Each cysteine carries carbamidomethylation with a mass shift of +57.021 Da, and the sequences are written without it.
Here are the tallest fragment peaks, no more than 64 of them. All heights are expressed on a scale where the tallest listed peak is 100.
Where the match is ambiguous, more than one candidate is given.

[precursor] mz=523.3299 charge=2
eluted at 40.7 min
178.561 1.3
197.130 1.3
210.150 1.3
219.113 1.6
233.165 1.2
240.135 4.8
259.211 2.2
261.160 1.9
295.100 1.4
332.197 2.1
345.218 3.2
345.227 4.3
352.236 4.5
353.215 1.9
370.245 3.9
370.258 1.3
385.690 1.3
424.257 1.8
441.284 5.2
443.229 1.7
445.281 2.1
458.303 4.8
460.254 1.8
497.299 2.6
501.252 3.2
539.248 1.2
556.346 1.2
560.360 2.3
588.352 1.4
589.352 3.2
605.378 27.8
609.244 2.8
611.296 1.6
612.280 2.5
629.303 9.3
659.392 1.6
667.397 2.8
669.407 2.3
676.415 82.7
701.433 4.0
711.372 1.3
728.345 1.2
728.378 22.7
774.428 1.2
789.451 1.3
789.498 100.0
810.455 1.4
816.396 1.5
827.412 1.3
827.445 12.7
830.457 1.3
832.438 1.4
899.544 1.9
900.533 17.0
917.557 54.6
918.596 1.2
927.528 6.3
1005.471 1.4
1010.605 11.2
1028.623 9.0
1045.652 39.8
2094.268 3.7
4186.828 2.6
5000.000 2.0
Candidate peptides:
- KQLAFLLGR [almost certain]
Molecular formula: C49H84N14O11
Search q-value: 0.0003
What each peak is:
219.113,int AF
233.165,int FL-CO
240.135,b2-NH3
261.160,int FL
332.197,int LAF
345.227,y3
352.236,b3-H2O
353.215,b3-NH3
370.245,b3
424.257,b4-NH3
441.284,b4
445.281,int LAFL
460.254,int QLAF
560.360,a5
588.352,b5
605.378,y5
659.392,y6-NH3
676.415,y6
701.433,b6
789.498,y7
900.533,y8-NH3
917.557,y8
1045.652,precursor

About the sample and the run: The sample was sourced from Adineta vaga. Experimental condition: material: whole animal soluble protein extract. Protein cleavage by trypsin. The instrument in this experiment was timsTOF Pro.